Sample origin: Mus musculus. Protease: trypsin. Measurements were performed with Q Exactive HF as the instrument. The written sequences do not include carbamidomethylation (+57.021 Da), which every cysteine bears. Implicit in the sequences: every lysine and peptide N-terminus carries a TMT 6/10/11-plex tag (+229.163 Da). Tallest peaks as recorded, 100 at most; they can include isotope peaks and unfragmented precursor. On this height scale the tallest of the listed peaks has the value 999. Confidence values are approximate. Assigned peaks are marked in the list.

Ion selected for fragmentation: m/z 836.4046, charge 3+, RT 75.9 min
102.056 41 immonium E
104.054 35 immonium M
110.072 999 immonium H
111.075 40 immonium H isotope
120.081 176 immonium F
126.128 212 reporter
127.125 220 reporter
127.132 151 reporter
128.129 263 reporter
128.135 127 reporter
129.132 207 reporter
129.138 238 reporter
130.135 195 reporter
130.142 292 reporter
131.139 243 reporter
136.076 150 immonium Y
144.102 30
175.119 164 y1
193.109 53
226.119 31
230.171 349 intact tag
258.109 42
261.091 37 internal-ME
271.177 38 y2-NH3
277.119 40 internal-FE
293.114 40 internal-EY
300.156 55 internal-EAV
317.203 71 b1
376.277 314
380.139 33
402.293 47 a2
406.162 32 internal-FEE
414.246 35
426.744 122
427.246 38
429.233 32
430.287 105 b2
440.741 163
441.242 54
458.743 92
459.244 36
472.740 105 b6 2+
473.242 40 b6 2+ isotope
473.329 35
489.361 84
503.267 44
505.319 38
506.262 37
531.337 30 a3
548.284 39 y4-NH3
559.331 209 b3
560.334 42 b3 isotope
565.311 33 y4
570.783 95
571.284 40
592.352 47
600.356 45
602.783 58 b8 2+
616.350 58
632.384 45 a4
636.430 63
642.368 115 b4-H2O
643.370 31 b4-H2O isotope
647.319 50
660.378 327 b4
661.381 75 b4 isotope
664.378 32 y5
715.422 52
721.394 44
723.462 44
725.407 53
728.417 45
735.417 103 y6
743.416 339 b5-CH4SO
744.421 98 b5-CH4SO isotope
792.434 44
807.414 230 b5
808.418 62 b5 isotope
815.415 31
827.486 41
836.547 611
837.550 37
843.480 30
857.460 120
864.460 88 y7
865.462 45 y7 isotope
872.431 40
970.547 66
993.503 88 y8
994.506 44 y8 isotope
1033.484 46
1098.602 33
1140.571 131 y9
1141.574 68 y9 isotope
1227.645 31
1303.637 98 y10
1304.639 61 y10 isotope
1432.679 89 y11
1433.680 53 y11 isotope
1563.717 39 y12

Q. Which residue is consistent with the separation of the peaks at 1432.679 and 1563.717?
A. With a residue mass of 131.040, methionine (M) matches the gap of 131.038.

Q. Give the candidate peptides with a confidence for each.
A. SIETM[Oxidation]HMEYFEEAVNYLR
Reliability: 0.99
Other possibilities: none close